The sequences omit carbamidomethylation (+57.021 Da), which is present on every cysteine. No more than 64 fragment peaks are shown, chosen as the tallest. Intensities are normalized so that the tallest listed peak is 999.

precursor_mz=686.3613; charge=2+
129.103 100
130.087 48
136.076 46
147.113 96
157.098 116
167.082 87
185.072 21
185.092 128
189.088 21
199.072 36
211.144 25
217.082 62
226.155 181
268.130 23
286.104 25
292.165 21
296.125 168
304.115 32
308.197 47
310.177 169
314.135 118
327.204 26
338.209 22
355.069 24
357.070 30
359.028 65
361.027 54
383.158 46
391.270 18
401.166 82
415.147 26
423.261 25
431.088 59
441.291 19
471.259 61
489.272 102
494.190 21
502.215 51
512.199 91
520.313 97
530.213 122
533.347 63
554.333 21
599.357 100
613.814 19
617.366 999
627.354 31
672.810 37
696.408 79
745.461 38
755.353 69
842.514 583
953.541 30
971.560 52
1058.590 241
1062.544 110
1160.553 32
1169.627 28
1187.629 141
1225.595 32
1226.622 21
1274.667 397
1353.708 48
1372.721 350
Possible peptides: {"PSESEPKPPLYK": "99%"}
PTMs: none
Error: -0.1 ppm
Explained intensity: 80%
Backbone bonds with an ion: 11 of 11
Assigned peaks: 129.103: y(1)-H2O, 130.087: y(1)-NH3, 136.076: immonium Y, 147.113: y(1), 157.098: a(2), 167.082: b(2)-H2O, 185.092: b(2), 189.088: int(SE-CO), 199.072: int(SE-H2O), 211.144: int(PL), 217.082: int(SE), 226.155: int(PK), 286.104: int(SES-H2O), 292.165: y(2)-H2O, 296.125: b(3)-H2O, 304.115: int(SES), 308.197: int(PPL), 310.177: y(2), 314.135: b(3), 383.158: b(4)-H2O, 401.166: b(4), 423.261: y(3), 471.259: int(PPLY), 502.215: a(5), 512.199: b(5)-H2O, 520.313: y(4), 530.213: b(5), 533.347: int(PKPPL), 617.366: y(5), 696.408: int(PKPPLY), 745.461: y(6), 755.353: b(7), 842.514: y(7), 953.541: y(8)-H2O, 971.560: y(8), 1058.590: y(9), 1062.544: b(10), 1169.627: y(10)-H2O, 1187.629: y(10), 1274.667: y(11)

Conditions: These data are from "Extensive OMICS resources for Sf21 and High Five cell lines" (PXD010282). Species listed for the study: Spodoptera frugiperda and Trichoplusia ni. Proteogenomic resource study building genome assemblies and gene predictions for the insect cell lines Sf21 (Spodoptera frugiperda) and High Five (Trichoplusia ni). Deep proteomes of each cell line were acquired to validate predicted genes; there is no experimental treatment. Recorded for this sample: strain: High Five; material: cells; extract: tryptic peptides, high pH reversed-phase prefractionated; method: MaxQuant Andromeda peak list, HCD FTMS. Peptides were produced with trypsin as the protease. Note that fragments of known charge are reported as if singly charged.